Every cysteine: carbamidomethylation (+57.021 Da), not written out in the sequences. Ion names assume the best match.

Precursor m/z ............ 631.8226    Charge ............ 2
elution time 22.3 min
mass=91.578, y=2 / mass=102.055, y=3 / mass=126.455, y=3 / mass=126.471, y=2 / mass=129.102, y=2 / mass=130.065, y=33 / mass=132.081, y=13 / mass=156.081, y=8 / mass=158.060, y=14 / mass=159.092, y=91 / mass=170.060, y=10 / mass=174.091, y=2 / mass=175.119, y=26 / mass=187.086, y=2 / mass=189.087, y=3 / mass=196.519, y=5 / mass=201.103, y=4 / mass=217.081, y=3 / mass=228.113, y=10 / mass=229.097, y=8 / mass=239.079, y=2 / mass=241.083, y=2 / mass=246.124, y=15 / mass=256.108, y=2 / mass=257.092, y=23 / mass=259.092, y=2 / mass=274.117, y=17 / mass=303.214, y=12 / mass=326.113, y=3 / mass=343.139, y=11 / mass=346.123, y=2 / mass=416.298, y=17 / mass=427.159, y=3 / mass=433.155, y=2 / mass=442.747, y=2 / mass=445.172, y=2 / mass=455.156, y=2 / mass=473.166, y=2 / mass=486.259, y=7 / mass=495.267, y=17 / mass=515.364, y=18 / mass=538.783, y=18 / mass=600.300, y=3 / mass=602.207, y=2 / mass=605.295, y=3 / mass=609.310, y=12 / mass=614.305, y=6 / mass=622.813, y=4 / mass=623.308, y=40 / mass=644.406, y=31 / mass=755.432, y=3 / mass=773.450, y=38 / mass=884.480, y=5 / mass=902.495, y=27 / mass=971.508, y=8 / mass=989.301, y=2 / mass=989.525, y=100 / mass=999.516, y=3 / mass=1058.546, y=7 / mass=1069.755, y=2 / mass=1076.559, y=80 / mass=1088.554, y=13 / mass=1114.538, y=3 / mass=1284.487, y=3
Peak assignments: {"y(1) +R": 175.119, "y(2) +K": 303.214, "y(3) +L": 416.298, "y(4) +V": 515.364, "y(5) +E": 644.406, "y(6) +E": 773.450, "y(7) +E": 902.495, "y(8) +S": 989.525, "y(8)^2": 495.267, "y(9) +S": 1076.559, "y(9)^2": 538.783, "b(2) +WS": 274.117, "y(7)-H2O": 884.480, "y(7)-H2O^2": 442.747, "y(8)-H2O": 971.508, "y(8)-H2O^2": 486.259, "y(9)-H2O": 1058.546, "b(2)-H2O": 256.108, "b(3)-H2O": 343.139, "a(2)": 246.124, "p-H2O^2": 622.813, "p-NH3^2": 623.308, "int. SE-CO": 189.087, "int. SE": 217.081, "int. EE-H2O": 241.083, "int. EE": 259.092, "int. SEE": 346.123, "int. SSEE": 433.155, "immonium E": 102.055, "immonium W": 159.092}
Sequence: WSSEEEVLKR (prob. 99%)
Mods: none | Formula: C55H87N15O19 | Monoisotopic mass: 1261.6303 Da | Cleavages seen: 9 of 9 | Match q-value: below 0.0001 | Source protein: aldehyde dehydrogenase (NAD(+)) (SMACR_07270, A0A8S8ZUA3) | Order not shown by the fragments: none

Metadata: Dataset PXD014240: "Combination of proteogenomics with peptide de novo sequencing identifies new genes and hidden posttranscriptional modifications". Source species: Sordaria macrospora. Recorded for this sample: strain: R19027 (wild type); genotype: wild type; genome: PRJNA391581; material: mycelium; time: 7 days; medium: BMM liquid medium; method: trypsin digestion, pH 8. Peptides were produced with trypsin as the protease.